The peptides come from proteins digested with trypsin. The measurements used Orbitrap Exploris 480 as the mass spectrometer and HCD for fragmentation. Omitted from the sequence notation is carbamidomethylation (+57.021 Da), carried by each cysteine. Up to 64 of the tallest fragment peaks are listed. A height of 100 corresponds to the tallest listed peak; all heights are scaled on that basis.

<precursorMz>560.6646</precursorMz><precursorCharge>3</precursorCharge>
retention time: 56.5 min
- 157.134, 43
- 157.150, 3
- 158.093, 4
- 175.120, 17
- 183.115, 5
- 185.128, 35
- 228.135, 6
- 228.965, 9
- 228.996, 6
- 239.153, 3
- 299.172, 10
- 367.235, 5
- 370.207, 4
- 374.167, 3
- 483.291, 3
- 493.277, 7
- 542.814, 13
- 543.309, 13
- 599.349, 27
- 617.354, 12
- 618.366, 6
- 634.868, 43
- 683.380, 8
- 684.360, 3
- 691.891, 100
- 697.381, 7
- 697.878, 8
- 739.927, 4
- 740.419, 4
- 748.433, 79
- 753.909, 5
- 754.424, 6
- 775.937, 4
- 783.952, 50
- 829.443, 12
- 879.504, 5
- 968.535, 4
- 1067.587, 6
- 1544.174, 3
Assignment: LAINALVRPDIISER [high]
PTMs: none; Formula: C74H130N22O22; Mass error: -0.6 ppm; Intensity explained: 83%; Backbone bonds with an ion: 10 of 14; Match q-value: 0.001; Neutral mass: 1678.972 Da; Order not fixed by the main ion series: P9-D10, I11-E14
Fragment ions:
- 157.134, 43 a2
- 157.150, 3 ?
- 158.093, 4 y1-NH3
- 175.120, 17 y1
- 183.115, 5 ?
- 185.128, 35 b2
- 228.135, 6 int. IN
- 228.965, 9 ?
- 228.996, 6 ?
- 239.153, 3 ?
- 299.172, 10 int. AIN
- 367.235, 5 ?
- 370.207, 4 int. AINA
- 374.167, 3 y3-NH3
- 483.291, 3 b5
- 493.277, 7 y8^2+
- 542.814, 13 y9^2+
- 543.309, 13 ?
- 599.349, 27 y10^2+
- 617.354, 12 y5
- 618.366, 6 ?
- 634.868, 43 y11^2+
- 683.380, 8 y12-NH3^2+
- 684.360, 3 ?
- 691.891, 100 y12^2+
- 697.381, 7 ?
- 697.878, 8 ?
- 739.927, 4 y13-NH3^2+
- 740.419, 4 ?
- 748.433, 79 y13^2+
- 753.909, 5 ?
- 754.424, 6 ?
- 775.937, 4 ?
- 783.952, 50 y14^2+
- 829.443, 12 y7
- 879.504, 5 ?
- 968.535, 4 ?
- 1067.587, 6 y9-NH3
- 1544.174, 3 ?